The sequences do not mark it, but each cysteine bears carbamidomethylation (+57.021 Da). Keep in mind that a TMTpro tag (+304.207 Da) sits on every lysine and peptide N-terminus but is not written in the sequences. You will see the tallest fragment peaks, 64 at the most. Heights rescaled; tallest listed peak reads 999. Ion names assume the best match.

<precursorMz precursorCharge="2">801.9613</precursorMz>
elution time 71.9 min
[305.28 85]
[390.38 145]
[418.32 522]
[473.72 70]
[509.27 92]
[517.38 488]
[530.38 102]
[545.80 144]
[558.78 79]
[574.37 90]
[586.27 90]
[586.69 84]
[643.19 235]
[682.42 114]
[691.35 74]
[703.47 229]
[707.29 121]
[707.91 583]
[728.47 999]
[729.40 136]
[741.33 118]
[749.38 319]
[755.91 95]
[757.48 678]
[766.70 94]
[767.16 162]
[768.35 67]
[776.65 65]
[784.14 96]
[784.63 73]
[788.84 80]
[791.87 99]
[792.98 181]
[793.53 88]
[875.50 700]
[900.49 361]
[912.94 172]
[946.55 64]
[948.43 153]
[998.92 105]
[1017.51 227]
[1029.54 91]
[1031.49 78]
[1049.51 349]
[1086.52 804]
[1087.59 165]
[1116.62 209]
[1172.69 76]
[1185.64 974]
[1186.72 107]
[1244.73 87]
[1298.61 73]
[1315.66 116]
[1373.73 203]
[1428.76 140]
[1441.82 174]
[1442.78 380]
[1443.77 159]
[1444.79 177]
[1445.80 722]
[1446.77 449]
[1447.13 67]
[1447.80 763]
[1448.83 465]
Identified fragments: 390.38 [a1], 418.32 [b1], 517.38 [b2], 574.37 [b3], 586.27 [y5], 703.47 [b4], 728.47 [y7], 729.40 [y7 M+1], 792.98 [precursor-18(2+)], 875.50 [b6], 900.49 [y9], 946.55 [b7], 1017.51 [b8], 1029.54 [y10], 1086.52 [y11], 1087.59 [y11 M+1], 1116.62 [b9], 1185.64 [y12], 1186.72 [y12 M+1], 1244.73 [b10], 1298.61 [b11-17], 1315.66 [b11], 1428.76 [b12]
Candidate: LVGEGDAAVQALR - 99%
PTMs: only the fixed ones; Monoisotopic mass: 1601.9062 Da; Error: +1.2 ppm; Share of listed intensity explained: 46%; Bonds covered: 11 of 12; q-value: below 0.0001; Protein match: Bona fide RidA/YjgF/TdcF/RutC subgroup (KY5_6791c, A0A291QJA8); Protein's organism: Streptomyces formicae; Neutral mass: 1601.908 Da; Stretches of unproven order: G5-D6

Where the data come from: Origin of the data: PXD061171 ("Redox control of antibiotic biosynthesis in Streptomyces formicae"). Organism: Streptomyces formicae. Conditions of this sample: material: whole-cell biomass; medium: SFM agar; time: 5 days growth. The enzyme used for digestion was trypsin. Instrument: Orbitrap Eclipse, CID. Expect fragment mass errors of up to 0.5 m/z.